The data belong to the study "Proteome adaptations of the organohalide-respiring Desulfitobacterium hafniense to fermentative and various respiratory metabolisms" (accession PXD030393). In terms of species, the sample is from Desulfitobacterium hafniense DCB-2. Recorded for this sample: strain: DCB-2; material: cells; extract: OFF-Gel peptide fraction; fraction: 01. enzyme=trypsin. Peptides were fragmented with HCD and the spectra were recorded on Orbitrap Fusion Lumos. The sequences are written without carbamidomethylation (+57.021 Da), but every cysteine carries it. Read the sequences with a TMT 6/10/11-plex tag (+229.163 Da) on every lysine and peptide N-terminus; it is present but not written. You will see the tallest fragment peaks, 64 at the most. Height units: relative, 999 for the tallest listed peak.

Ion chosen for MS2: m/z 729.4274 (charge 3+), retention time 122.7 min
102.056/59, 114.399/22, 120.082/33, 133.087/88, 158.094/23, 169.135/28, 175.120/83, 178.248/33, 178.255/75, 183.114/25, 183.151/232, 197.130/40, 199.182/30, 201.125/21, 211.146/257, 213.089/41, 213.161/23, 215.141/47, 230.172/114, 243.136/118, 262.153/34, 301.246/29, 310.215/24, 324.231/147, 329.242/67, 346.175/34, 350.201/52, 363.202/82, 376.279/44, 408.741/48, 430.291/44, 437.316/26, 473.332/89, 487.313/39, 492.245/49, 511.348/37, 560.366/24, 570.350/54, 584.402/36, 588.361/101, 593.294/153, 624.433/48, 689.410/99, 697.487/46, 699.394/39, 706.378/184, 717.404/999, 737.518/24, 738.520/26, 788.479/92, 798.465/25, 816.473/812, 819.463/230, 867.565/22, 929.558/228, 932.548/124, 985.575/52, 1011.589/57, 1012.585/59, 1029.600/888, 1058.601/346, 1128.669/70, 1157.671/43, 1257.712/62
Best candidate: VTGTEVLEVPLLLTETSR, 99%
PTMs: only the fixed ones
Monoisotopic mass: 2185.2409 Da
Precursor error: +8.9 ppm
Matched intensity: 88%
Bond coverage: 17 of 17
Protein: Histidinol-phosphate aminotransferase (hisC, B8FP20)
Position in protein: 122-139
Organism: Desulfitobacterium hafniense
Observed mass: 2185.260 Da
Labelled peaks:
mz,ion
102.056,E immonium
158.094,y1-NH3
169.135,VP-CO internal
175.120,y1
183.151,PL-CO internal
197.130,VP internal
211.146,PL internal
213.161,VL internal
215.141,LT internal
230.172,tag ion
243.136,LE internal
262.153,y2
301.246,a1
310.215,VPL internal
324.231,PLL internal
329.242,b1
346.175,y3-NH3
363.202,y3
430.291,b2
437.316,PLLL internal
487.313,b3
492.245,y4
560.366,a4
570.350,b4-H2O
588.361,b4
593.294,y5
689.410,a5
699.394,b5-H2O
706.378,y6
717.404,b5
788.479,a6
798.465,b6-H2O
816.473,b6
819.463,y7
929.558,b7
932.548,y8
1011.589,y9-H2O
1012.585,y9-H2O isotope
1029.600,y9
1058.601,b8
1128.669,y10
1157.671,b9
1257.712,y11